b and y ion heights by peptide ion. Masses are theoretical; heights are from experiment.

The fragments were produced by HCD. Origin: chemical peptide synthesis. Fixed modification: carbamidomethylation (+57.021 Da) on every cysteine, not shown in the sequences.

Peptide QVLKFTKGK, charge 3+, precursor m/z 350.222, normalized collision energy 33
147.113;369[y1] 204.134;836[y2]
228.134;49[b2] 290.676;210[y5^2+]
332.229;490[y3] 354.724;197[y6^2+]
411.266;72[y7^2+] 433.277;657[y4]
451.777;101[b8^2+] 580.345;999[y5]
708.440;234[y6]

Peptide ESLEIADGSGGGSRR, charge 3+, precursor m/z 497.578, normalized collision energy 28
175.119;15[y1] 217.082;42[b2]
238.140;1[y4^2+] 266.651;1[y5^2+]
295.162;7[y6^2+] 330.166;22[b3]
338.678;9[y7^2+] 367.189;343[y8^2+]
424.702;205[y9^2+] 459.209;24[b4]
460.221;999[y10^2+] 516.763;759[y11^2+]
581.284;442[y12^2+] 589.316;4[y6]
637.826;169[y13^2+] 643.330;2[b6]
681.342;52[y14^2+] 733.370;4[y8]
848.397;2[y9] 902.410;3[b9]
919.434;2[y10]

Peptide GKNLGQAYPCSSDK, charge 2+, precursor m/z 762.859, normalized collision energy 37
147.113;57[y1] 186.124;280[b2]
262.140;60[y2] 300.167;145[b3]
349.172;74[y3] 413.251;48[b4]
436.204;160[y4] 596.234;89[y5]
598.331;13[b6] 669.368;18[b7]
693.287;999[y6] 832.431;23[b8]
856.351;171[y7] 927.388;106[y8]
1055.446;21[y9] 1112.468;165[y10]
1225.552;36[y11] 1339.595;25[y12]

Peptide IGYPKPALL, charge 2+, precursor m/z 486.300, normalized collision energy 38
132.102;405[y1] 171.113;259[b2]
245.186;317[y2] 316.223;46[y3]
319.715;35[y6^2+] 334.176;55[b3]
413.276;999[y4] 541.371;138[y5]
638.424;386[y6] 727.414;117[b7]
801.487;42[y7] 840.498;37[b8]
858.508;88[y8]

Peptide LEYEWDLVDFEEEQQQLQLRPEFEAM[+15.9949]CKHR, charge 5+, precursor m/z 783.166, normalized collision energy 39
156.593;14[y2^2+] 175.119;999[y1]
220.640;17[y3^2+] 243.134;953[b2]
300.655;53[y4^2+] 312.178;347[y2]
374.173;57[y5^2+] 406.197;266[b3]
409.692;89[y6^2+] 440.273;169[y3]
474.213;27[y7^2+] 492.899;16[y11^3+]
535.240;233[b4] 547.747;18[y8^2+]
600.303;210[y4] 610.975;22[y14^3+]
612.268;28[y9^2+] 660.795;41[y10^2+]
721.319;68[b5] 738.845;91[y11^2+]
747.339;44[y5] 795.387;108[y12^2+]
818.376;86[y6] 836.346;230[b6]
859.417;146[y13^2+] 915.959;117[y14^2+]
979.988;88[y15^2+] 1044.017;62[y16^2+]
1108.047;27[y17^2+] 1163.526;33[b9]
1320.582;55[y10]

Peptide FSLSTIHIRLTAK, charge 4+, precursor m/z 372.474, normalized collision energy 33
147.113;685[y1] 218.150;187[y2]
235.108;68[b2] 319.198;125[y3]
419.767;999[y7^2+] 432.282;67[y4]
476.309;323[y8^2+] 526.832;187[y9^2+]
570.348;853[y10^2+] 588.383;307[y5]
701.467;486[y6] 838.526;622[y7]
951.610;53[y8]

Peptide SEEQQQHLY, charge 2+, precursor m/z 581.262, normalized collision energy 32
182.081;289[y1] 217.082;999[b2]
295.165;162[y2] 346.124;239[b3]
432.224;488[y3] 560.283;201[y4]
688.341;222[y5] 816.400;229[y6]
945.442;568[y7]

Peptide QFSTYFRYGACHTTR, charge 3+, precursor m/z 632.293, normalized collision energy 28
175.119;90[y1] 257.640;29[y4^2+]
276.134;49[b2] 363.166;39[b3]
373.174;33[y6^2+] 377.214;33[y3]
514.273;45[y4] 561.267;41[y9^2+]
611.288;54[b10^2+] 627.277;999[b5]
634.801;248[y10^2+] 674.304;36[y5]
716.333;256[y11^2+] 745.341;35[y6]
766.857;182[y12^2+] 802.362;66[y7]
810.373;779[y13^2+] 883.907;149[y14^2+]